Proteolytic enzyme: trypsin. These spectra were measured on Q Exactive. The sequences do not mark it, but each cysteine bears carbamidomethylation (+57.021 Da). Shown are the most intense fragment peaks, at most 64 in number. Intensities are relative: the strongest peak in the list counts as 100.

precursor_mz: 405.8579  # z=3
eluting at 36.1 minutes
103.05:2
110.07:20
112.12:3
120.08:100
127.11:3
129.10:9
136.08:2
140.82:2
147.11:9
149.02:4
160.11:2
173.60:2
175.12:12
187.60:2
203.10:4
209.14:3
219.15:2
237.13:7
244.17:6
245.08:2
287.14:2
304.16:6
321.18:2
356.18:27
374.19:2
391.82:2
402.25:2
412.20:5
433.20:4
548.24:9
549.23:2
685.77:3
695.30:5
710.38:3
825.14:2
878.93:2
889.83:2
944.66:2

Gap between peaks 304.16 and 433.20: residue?
gap=129.04; residue=glutamate (E); residue mass=129.04

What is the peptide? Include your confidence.
* HVHFFDEER [very high]

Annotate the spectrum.
y1	175.12
y2	304.16
y3	433.20
y4	548.24
y5	695.30
b2	237.13
b3	374.19
b3++	187.60
y2-NH3	287.14
b3-H2O	356.18
a2	209.14
int. DE	245.08
imm(H)	110.07
imm(F)	120.08

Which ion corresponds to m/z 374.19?
m/z 374.19, ion b3, the first 3 residues (HVH), charge 1+.